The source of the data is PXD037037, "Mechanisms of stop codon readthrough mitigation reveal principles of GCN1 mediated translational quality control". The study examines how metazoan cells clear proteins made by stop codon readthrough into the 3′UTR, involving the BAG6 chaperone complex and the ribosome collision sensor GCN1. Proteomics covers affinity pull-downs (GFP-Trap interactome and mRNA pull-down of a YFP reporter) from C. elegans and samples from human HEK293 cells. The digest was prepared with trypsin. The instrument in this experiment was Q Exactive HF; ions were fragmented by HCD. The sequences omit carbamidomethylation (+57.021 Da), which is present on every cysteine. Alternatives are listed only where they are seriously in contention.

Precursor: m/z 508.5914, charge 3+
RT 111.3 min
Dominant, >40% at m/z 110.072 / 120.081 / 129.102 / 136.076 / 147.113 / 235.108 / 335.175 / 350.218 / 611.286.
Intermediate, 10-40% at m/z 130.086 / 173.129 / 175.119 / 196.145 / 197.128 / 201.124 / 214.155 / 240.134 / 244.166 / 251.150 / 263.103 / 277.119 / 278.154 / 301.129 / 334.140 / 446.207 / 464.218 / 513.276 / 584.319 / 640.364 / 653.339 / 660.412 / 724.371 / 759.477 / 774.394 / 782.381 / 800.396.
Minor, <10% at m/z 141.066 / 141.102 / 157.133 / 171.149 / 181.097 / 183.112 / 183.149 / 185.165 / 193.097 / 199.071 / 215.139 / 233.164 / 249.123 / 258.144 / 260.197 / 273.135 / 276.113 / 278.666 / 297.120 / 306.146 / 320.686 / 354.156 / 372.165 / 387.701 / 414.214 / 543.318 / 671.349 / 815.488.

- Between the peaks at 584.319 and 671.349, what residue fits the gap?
  That is a gap of 87.030, so it matches serine (S) (residue mass 87.032).

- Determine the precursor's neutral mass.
  From (m/z − 1.00728) × 3 we get 1522.752 Da.

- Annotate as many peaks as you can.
  110.072	Imm-H
120.081	Imm-F
129.102	y1-H2O
130.086	y1-NH3
136.076	Imm-Y
147.113	y1
185.165	a2
235.108	internal YA
249.123	internal FE-CO
251.150	internal LH
273.135	internal HY-CO
277.119	internal FE
278.154	y2
301.129	internal HY
306.146	y5++
334.140	internal FEG
335.175	y3
350.218	b3
372.165	internal HYA
414.214	internal LHY
446.207	y4-H2O
464.218	y4
584.319	b5
611.286	y5
653.339	b6-H2O
671.349	b6
724.371	y6
782.381	b7-H2O
800.396	b7

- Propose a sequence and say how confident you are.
  VLHYASELFEGMK
Conf.: confident
Not ruled out: none in contention

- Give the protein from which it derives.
  Branched-chain-amino-acid aminotransferase, cytosolic (bcat-1, P54688, Caenorhabditis elegans), residues 110 to 122.

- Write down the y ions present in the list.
  y1, y2, y3, y4, y5 and y6.

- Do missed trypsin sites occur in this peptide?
  There are none.